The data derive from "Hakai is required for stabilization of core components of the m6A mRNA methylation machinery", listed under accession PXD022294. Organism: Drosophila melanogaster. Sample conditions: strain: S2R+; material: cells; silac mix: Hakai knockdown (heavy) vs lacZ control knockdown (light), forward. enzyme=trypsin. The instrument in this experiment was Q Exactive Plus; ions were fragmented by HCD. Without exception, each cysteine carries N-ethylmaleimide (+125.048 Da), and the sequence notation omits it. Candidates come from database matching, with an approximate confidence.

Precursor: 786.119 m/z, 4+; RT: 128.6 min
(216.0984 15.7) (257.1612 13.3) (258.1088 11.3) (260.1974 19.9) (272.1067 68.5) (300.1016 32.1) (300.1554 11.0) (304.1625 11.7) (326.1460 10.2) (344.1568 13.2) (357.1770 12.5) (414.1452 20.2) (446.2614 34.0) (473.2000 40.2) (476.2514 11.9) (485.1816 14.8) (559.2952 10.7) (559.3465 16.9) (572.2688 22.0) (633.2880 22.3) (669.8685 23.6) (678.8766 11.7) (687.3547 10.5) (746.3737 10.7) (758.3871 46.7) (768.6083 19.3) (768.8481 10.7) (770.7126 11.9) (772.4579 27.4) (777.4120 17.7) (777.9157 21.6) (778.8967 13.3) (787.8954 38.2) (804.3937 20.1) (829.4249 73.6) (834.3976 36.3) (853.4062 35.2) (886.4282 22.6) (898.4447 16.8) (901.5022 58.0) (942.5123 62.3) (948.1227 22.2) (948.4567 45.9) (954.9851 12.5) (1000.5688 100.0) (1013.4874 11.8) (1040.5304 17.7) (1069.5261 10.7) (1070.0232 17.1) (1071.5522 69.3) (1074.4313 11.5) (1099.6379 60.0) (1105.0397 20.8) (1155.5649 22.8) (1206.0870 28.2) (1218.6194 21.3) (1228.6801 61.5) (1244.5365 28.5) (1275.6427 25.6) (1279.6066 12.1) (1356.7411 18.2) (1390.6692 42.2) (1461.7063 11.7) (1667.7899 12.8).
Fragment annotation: 272.11 a2, 300.10 b2, 304.16 y2, 414.15 b4, 485.18 b5, 770.71 y19+++, 804.39 y20+++, 834.40 y13++, 853.41 y21+++, 886.43 y22+++, 898.44 y14++, 948.12 y25+++, 948.46 y25+++ iso1, 954.99 y15++, 1069.53 y17++, 1070.02 y17++ iso1, 1074.43 y7, 1105.04 y18++, 1155.56 y19++, 1206.09 y20++, 1244.54 y9, 1279.61 y21++, 1667.79 y13
Potential peptides:
1. ACGGAVM[Oxidation]TTANDIKPNVLGLCEHFEER (prob. 0.99)
Modified residues: oxidation on M7
Theoretical neutral mass: 3140.4365 Da
Intensity explained: 32%
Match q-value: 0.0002
From protein: T-complex protein 1 subunit eta (CCT7, Q9VHL2)
Taxon: Drosophila melanogaster
Residues whose order the peaks leave open: A1-C2, N11-D12, P15-L18, G19-L20, C21-E25, E26-R27